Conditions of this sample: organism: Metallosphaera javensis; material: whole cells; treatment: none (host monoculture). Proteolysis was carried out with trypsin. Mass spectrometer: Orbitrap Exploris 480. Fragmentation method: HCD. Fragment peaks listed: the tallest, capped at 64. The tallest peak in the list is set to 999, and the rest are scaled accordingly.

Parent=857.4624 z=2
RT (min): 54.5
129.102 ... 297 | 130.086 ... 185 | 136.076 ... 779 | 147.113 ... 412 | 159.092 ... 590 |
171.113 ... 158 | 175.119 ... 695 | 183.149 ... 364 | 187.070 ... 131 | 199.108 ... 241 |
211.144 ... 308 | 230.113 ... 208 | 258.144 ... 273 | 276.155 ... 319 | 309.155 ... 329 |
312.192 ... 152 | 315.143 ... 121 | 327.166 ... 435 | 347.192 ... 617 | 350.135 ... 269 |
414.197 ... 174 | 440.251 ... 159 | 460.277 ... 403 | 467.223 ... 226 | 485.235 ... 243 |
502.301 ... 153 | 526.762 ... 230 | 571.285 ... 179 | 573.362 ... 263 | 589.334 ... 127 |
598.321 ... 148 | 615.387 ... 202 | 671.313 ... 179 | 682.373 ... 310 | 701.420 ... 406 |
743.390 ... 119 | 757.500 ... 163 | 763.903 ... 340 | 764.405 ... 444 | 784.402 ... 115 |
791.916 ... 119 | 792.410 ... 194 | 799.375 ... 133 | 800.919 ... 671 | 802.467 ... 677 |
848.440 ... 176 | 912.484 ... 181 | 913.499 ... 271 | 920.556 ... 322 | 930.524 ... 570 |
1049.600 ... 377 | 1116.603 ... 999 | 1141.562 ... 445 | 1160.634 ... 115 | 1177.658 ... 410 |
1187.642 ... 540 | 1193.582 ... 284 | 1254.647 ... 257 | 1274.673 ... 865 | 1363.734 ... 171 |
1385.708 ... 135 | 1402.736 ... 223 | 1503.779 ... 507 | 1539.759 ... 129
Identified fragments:
- 147.11: y1 +K
- 276.16: y2 +E
- 347.19: y3 +A
- 460.28: y4 +L
- 573.36: y5 +L
- 701.42: y7 +GA
- 802.47: y8 +T
- 930.52: y9 +Q
- 1116.60: y10 +W
- 1187.64: y11 +A
- 1274.67: y12 +S
- 1402.74: y13 +Q
- 1503.78: y14 +T
- 800.92: y15++ +P
- 211.14: b2 +IP
- 312.19: b3 +T
- 440.25: b4 +Q
- 598.32: b6 +SA
- 784.40: b7 +W
- 1141.56: b11
- 1254.65: b12 +L
- 129.10: y1-H2O
- 130.09: y1-NH3
- 258.14: y2-H2O
- 913.50: y9-NH3
- 1385.71: y13-NH3
- 743.39: y14-H2O++
- 791.92: y15-H2O++
- 792.41: y15-NH3++
- 183.15: a2
- 171.11: int PT-CO
- 199.11: int PT
- 230.11: int TQ
- 309.16: int PTQ-H2O
- 315.14: int WQ
- 327.17: int PTQ
- 414.20: int PTQS
- 485.24: int PTQSA
- 671.31: int PTQSAW
- 159.09: immonium W
Match: IPTQSAWQTGALLAEK
Certainty: 99%
Modified residues: none; Formula: C77H124N20O24; Calculated monoisotopic mass: 1712.9097 Da; Precursor mass error: +0.3 ppm; Explained intensity: 68%; Bond coverage: 14 of 15; Residues the ladder does not order: G10-A11